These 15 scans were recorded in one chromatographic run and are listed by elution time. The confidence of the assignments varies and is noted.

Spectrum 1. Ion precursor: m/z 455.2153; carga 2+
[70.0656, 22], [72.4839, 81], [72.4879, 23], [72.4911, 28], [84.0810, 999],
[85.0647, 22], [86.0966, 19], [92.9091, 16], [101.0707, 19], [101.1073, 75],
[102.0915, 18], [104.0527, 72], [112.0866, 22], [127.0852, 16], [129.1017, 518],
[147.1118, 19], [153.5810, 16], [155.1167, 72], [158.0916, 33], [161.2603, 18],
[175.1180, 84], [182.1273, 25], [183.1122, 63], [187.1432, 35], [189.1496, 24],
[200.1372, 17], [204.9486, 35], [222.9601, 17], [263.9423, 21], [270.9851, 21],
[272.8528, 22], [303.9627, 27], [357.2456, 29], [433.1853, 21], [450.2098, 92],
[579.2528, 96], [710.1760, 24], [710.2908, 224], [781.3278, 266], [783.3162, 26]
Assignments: 175.1180 [y1], 450.2098 [y4], 579.2528 [y5], 710.2908 [y6], 781.3278 [y7], 200.1372 [b2], 158.0916 [y1-NH3], 433.1853 [y4-NH3], 182.1273 [b2-H2O], 183.1122 [b2-NH3], 101.1073 [a1], 84.0810 [Imm-K-NH3], 104.0527 [Imm-M], 112.0866 [Imm-R-NH3]
Peptide call: KAMESGMR [firm]
Share of listed intensity explained: 64%
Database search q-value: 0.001
Order taken from the database: S5-M7

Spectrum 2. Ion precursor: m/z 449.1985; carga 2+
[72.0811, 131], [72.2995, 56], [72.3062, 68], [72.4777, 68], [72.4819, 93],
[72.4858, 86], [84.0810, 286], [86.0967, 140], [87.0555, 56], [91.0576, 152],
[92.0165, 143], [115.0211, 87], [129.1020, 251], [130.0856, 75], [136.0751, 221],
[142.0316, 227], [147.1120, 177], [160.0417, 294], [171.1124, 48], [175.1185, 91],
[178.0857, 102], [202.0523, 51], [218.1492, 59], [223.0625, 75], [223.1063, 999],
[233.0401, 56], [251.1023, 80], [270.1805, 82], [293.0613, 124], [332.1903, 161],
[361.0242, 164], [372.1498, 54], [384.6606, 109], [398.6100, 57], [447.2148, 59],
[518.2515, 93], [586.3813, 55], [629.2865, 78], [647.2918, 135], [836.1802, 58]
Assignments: 147.1120 [y1], 332.1903 [y3], 447.2148 [y4], 518.2515 [y5], 647.2918 [y6], 251.1023 [b2], 129.1020 [y1-H2O], 130.0856 [y1-NH3], 629.2865 [y6-H2O], 223.1063 [a2], 372.1498 [ADGQ internal], 84.0810 [Imm-K-NH3], 136.0751 [Imm-Y]
Peptide call: SYEADGQK [firm]
Share of listed intensity explained: 49%
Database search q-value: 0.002
Order taken from the database: S1-Y2, G6-Q7

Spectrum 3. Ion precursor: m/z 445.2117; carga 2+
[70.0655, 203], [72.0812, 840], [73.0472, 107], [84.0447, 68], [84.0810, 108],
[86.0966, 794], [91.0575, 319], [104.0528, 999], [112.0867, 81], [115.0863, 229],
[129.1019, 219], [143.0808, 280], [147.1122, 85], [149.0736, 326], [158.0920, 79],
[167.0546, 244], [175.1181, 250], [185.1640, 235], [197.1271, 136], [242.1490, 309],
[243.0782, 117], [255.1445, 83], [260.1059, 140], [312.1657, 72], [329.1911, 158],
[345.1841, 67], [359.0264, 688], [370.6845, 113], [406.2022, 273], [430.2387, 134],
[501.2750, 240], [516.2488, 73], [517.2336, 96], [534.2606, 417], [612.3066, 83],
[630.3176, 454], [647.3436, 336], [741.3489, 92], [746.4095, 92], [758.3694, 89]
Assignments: 175.1181 [y1], 329.1911 [y3], 430.2387 [y4], 501.2750 [y5], 630.3176 [y6], 758.3694 [y7], 260.1059 [b2], 158.0920 [y1-NH3], 255.1445 [y2-NH3], 312.1657 [y3-NH3], 612.3066 [y6-H2O], 741.3489 [y7-NH3], 370.6845 [y7-H2O²⁺], 243.0782 [b2-NH3], 70.0655 [Imm-P], 84.0447 [Imm-E-H2O], 104.0528 [Imm-M], 112.0867 [Imm-R-NH3]
Peptide call: MQEATGPR [firm]
Share of listed intensity explained: 35%
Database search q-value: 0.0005
Order taken from the database: G6-P7
Further peaks fit a co-eluting peptide: AAVIQSGSR (2+, m/z 444.75): 143.0808 [b2], 242.1490 [b3], 406.2022 [y4], 534.2606 [y5], 647.3436 [y6], 746.4095 [y7]

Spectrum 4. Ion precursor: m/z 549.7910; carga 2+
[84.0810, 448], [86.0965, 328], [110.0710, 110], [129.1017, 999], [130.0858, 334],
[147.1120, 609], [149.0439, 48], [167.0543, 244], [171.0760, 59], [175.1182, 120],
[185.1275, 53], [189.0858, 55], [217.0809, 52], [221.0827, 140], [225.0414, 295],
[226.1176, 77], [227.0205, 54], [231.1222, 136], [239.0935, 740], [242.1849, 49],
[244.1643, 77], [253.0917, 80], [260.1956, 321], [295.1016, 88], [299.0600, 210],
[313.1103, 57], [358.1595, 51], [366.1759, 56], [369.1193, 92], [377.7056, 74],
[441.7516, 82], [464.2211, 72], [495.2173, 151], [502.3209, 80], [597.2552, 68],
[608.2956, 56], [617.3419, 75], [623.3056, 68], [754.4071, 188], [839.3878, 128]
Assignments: 147.1120 [y1], 260.1956 [y2], 502.3209 [y4], 617.3419 [y5], 754.4071 [y6], 377.7056 [y6²⁺], 441.7516 [y7²⁺], 217.0809 [b2], 597.2552 [b5], 839.3878 [b7], 129.1017 [y1-H2O], 130.0858 [y1-NH3], 242.1849 [y2-H2O], 464.2211 [b4-H2O], 189.0858 [a2], 358.1595 [DLE internal], 366.1759 [HDL internal], 495.2173 [HDLE internal], 84.0810 [Imm-K-NH3], 86.0965 [Imm-L/I], 110.0710 [Imm-H]
Peptide call: TDKHDLEIK [firm]
Share of listed intensity explained: 62%
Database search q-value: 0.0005
Order taken from the database: T1-D2, L6-E7

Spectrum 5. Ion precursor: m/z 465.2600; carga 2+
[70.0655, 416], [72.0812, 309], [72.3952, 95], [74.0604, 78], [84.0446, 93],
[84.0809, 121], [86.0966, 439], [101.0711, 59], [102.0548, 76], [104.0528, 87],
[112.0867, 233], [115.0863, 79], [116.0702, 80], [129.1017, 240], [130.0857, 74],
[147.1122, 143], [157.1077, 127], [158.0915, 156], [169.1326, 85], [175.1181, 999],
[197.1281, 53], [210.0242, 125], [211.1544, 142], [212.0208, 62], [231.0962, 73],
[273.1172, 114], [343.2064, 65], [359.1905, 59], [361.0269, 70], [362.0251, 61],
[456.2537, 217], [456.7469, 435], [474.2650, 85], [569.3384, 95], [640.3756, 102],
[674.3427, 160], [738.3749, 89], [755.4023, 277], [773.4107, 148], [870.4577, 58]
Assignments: 175.1181 [y1], 474.2650 [y4], 674.3427 [y6], 773.4107 [y7], 456.2537 [b4], 569.3384 [b5], 640.3756 [b6], 755.4023 [b7], 157.1077 [y1-H2O], 158.0915 [y1-NH3], 273.1172 [y2-NH3], 738.3749 [b7-NH3], 456.7469 [parent-NH3²⁺], 72.0812 [Imm-V], 84.0446 [Imm-E-H2O], 86.0966 [Imm-L/I], 102.0548 [Imm-E], 112.0867 [Imm-R-NH3]
Peptide call: RVAELADR [firm]
Share of listed intensity explained: 64%
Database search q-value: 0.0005
Order taken from the database: A3-E4

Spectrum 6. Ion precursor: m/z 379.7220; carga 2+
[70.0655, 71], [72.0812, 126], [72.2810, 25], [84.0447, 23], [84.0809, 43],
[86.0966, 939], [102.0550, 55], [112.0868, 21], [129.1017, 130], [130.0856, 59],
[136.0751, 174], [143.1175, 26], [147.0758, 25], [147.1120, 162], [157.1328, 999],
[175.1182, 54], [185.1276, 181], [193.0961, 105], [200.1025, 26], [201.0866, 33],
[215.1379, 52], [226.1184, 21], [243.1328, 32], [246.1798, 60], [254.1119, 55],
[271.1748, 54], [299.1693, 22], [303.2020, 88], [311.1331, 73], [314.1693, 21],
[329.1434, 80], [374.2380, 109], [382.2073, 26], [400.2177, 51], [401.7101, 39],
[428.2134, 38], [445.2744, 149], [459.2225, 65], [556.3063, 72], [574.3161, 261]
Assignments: 147.1120 [y1], 246.1798 [y2], 303.2020 [y3], 374.2380 [y4], 445.2744 [y5], 574.3161 [y6], 185.1276 [b2], 314.1693 [b3], 129.1017 [y1-H2O], 130.0856 [y1-NH3], 556.3063 [y6-H2O], 157.1328 [a2], 200.1025 [AAG internal], 201.0866 [EA internal], 215.1379 [LE-CO internal], 243.1328 [LE internal], 299.1693 [AAGV internal], 329.1434 [EAAG internal], 72.0812 [Imm-V], 84.0447 [Imm-E-H2O], 84.0809 [Imm-K-NH3], 86.0966 [Imm-L/I], 102.0550 [Imm-E]
Peptide call: ALEAAGVK [firm]
Share of listed intensity explained: 80%
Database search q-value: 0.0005
Order taken from the database: A1-L2

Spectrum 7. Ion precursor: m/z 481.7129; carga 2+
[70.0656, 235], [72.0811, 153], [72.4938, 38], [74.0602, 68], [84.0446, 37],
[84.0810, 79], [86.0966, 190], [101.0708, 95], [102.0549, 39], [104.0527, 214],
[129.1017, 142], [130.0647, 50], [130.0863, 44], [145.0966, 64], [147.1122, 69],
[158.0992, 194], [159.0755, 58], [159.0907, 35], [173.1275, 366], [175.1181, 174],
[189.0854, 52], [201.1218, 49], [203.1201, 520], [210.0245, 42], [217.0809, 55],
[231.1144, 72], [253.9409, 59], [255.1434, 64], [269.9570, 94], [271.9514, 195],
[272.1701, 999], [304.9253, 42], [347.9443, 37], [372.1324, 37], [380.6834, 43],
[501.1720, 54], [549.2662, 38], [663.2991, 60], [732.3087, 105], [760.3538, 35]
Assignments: 175.1181 [y1], 272.1701 [y2], 732.3087 [y6], 231.1144 [b2], 255.1434 [y2-NH3], 203.1201 [a2], 189.0854 [SE-CO internal], 217.0809 [SE internal], 70.0656 [Imm-P], 72.0811 [Imm-V], 84.0446 [Imm-E-H2O], 102.0549 [Imm-E], 104.0527 [Imm-M]
Peptide call: MVSEEDPR [good]
Share of listed intensity explained: 54%
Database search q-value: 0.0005
Order taken from the database: M1-V2, S3-D6

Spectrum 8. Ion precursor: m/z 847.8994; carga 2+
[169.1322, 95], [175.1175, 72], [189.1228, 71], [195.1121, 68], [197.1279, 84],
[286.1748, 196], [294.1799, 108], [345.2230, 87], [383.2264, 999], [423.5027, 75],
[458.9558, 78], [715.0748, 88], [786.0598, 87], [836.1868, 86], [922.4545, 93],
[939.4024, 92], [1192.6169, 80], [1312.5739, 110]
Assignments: 189.1228 [y2], 286.1748 [y3], 383.2264 [y4], 939.4024 [b9], 1312.5739 [b14], 169.1322 [PV-CO internal], 195.1121 [PP internal], 197.1279 [PV internal], 294.1799 [PPV internal]
Peptide call: KAEADSHEASAGGTPPVA [tentative]

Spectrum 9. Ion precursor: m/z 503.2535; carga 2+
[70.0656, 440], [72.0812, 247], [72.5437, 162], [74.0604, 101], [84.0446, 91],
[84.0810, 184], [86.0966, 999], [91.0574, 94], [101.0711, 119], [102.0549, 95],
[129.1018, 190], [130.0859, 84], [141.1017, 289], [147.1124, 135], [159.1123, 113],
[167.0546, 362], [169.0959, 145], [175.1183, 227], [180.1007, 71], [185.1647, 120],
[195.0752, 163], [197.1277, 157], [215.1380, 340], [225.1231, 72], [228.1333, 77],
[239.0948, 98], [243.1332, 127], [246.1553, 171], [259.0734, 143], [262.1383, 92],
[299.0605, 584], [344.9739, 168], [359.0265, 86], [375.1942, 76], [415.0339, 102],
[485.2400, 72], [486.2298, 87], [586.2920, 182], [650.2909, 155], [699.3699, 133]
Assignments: 175.1183 [y1], 246.1553 [y2], 375.1942 [y3], 650.2909 [y5], 243.1332 [b2], 486.2298 [y4-NH3], 586.2920 [y5-CH4SO], 225.1231 [b2-H2O], 485.2400 [b4-H2O], 102.0549 [a1], 215.1380 [a2], 84.0446 [Imm-E-H2O], 86.0966 [Imm-L/I], 101.0711 [Imm-Q]
Peptide call: ELLM(+15.99)QEAR [firm]
Share of listed intensity explained: 38%
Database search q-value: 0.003
Order taken from the database: E1-L2, M4-Q5

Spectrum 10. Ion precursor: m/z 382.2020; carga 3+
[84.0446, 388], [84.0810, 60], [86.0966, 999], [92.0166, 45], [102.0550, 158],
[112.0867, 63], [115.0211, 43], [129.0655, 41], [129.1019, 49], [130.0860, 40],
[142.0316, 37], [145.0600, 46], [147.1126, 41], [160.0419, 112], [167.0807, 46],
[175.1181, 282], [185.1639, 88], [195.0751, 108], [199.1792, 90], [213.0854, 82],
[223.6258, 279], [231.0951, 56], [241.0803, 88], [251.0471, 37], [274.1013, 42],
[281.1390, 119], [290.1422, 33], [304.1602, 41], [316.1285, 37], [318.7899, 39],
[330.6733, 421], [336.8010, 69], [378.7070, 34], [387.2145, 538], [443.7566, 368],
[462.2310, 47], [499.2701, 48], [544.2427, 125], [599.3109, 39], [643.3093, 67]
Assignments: 175.1181 [y1], 290.1422 [y2], 223.6258 [y3²⁺], 281.1390 [y4²⁺], 330.6733 [y5²⁺], 387.2145 [y6²⁺], 443.7566 [y7²⁺], 544.2427 [y4-NH3], 643.3093 [y5-NH3], 499.2701 [y8-H2O²⁺], 241.0803 [b2-H2O], 102.0550 [a1], 231.0951 [a2], 84.0446 [Imm-E-H2O], 86.0966 [Imm-L/I], 112.0867 [Imm-R-NH3]
Peptide call: EELLVDRDR [firm]
Share of listed intensity explained: 75%
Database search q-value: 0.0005
Order taken from the database: none

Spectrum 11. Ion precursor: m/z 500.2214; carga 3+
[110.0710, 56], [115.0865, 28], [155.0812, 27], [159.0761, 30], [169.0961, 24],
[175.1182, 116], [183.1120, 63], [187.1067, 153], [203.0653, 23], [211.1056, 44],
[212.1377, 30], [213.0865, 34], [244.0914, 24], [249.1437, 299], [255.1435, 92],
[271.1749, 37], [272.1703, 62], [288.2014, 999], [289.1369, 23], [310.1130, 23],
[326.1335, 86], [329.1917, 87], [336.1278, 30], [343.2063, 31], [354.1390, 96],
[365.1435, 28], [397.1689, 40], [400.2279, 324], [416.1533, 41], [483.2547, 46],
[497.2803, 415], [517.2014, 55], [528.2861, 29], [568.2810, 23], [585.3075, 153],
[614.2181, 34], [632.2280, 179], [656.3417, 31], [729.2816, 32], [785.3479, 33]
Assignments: 175.1182 [y1], 272.1703 [y2], 343.2063 [y3], 400.2279 [y4], 497.2803 [y5], 249.1437 [y5²⁺], 354.1390 [b3], 517.2014 [b4], 632.2280 [b5], 729.2816 [b6], 365.1435 [b6²⁺], 255.1435 [y2-NH3], 336.1278 [b3-H2O], 614.2181 [b5-H2O], 155.0812 [PG internal], 159.0761 [AS internal], 169.0961 [PA internal], 203.0653 [SD internal], 213.0865 [DP internal], 416.1533 [HYD internal], 110.0710 [Imm-H]
Peptide call: DTHYDPASDPGAPR [firm]
Share of listed intensity explained: 51%
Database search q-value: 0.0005
Order taken from the database: D1-H3, A7-D9
Further peaks fit a co-eluting peptide: QVDAGQAGPR (2+, m/z 499.75): 329.1917 [y3], 528.2861 [y5], 585.3075 [y6], 656.3417 [y7]

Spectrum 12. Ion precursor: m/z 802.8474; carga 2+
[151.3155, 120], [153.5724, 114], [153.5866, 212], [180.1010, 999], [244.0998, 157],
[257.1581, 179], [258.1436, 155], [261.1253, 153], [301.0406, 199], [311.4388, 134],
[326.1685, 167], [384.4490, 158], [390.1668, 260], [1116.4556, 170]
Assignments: 261.1253 [b2], 390.1668 [b3], 1116.4556 [b9], 258.1436 [y2-NH3], 326.1685 [b3-CH4SO]
Peptide call: LM(+15.99)EVMDEHDDVQK [good]
Share of listed intensity explained: 28%
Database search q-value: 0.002
Order taken from the database: L1-M2, V4-D9, D10-K13

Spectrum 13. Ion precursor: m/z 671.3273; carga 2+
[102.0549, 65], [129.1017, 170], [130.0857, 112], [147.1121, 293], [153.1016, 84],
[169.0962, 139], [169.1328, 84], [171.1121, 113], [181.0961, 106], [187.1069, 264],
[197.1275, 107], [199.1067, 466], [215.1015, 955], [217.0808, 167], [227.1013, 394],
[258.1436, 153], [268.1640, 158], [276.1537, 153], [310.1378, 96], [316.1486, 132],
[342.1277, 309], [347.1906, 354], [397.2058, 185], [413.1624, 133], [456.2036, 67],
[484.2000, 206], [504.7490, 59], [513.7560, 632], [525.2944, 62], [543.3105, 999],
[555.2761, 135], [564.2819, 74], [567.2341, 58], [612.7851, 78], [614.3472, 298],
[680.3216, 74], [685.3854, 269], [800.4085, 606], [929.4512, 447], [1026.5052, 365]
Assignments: 147.1121 [y1], 276.1537 [y2], 347.1906 [y3], 543.3105 [y5], 614.3472 [y6], 685.3854 [y7], 800.4085 [y8], 929.4512 [y9], 1026.5052 [y10], 513.7560 [y10²⁺], 564.2819 [y11²⁺], 215.1015 [b2], 316.1486 [b3], 129.1017 [y1-H2O], 130.0857 [y1-NH3], 258.1436 [y2-H2O], 504.7490 [y10-H2O²⁺], 555.2761 [y11-H2O²⁺], 612.7851 [y12-H2O²⁺], 187.1069 [a2], 169.0962 [AP internal], 169.1328 [PV-CO internal], 171.1121 [VA internal], 181.0961 [TP-H2O internal], 197.1275 [PV internal], 199.1067 [TP internal], 217.0808 [DT internal], 227.1013 [PE internal], 268.1640 [APV internal], 342.1277 [PED internal], 397.2058 [PVAE internal], 413.1624 [PEDA internal], 484.2000 [PEDAA internal], 102.0549 [Imm-E]
Peptide call: VDTPEDAAPVAEK [firm]
Share of listed intensity explained: 95%
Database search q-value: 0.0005
Order taken from the database: V1-D2, P9-V10

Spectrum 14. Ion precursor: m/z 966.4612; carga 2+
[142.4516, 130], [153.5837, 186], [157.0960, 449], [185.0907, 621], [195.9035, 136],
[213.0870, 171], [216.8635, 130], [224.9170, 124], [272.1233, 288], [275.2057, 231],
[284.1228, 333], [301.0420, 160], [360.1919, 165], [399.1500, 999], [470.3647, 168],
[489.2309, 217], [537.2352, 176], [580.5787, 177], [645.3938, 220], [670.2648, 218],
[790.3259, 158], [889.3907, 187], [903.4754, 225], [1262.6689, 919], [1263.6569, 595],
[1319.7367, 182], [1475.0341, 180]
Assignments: 275.2057 [y2], 645.3938 [y6], 903.4754 [y8], 1262.6689 [y11], 185.0907 [b2], 272.1233 [b3], 670.2648 [b7], 537.2352 [b6-H2O], 157.0960 [a2], 213.0870 [PD internal], 284.1228 [PDA internal], 360.1919 [PYV internal], 399.1500 [PDAD internal], 489.2309 [PYVE internal]
Peptide call: SPSPDADPYVEEGDVVKK [good]
Share of listed intensity explained: 68%
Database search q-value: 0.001
Order taken from the database: S1-P2, P4-D7, P8-V10, G13-V16

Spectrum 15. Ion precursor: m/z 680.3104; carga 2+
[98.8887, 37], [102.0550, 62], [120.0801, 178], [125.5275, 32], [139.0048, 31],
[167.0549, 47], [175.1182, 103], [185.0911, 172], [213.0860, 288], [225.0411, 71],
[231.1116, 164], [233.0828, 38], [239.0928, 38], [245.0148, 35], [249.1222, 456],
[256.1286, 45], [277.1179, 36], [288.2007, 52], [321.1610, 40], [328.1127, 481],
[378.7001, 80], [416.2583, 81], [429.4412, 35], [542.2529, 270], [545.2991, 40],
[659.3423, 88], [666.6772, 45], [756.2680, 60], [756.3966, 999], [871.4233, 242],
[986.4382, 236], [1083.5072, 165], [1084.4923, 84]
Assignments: 175.1182 [y1], 288.2007 [y2], 416.2583 [y3], 545.2991 [y4], 659.3423 [y5], 756.3966 [y6], 378.7001 [y6²⁺], 871.4233 [y7], 986.4382 [y8], 1083.5072 [y9], 542.2529 [y9²⁺], 277.1179 [b2], 102.0550 [a1], 249.1222 [a2], 185.0911 [PD-CO internal], 213.0860 [PD internal], 328.1127 [PDD internal], 120.0801 [Imm-F]
Peptide call: EFPDDPNEQLR [firm]
Share of listed intensity explained: 83%
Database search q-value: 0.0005
Order taken from the database: E1-F2

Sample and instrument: Biological source: Nitrospira moscoviensis. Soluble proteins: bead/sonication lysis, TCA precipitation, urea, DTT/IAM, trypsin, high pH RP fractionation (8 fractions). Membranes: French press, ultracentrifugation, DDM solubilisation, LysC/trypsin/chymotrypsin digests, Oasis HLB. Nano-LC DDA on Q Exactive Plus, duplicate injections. The sample: run type: fraction series; strain: M-1; genome: NZ_CP011801.1; material: cells; medium: NOB mineral salts medium with nitrite; setting: membrane bioreactor, steady state; extract: soluble protein fraction, high pH reversed-phase fractionated; fraction: high pH fraction 1. Enzymatic digestion was performed using trypsin.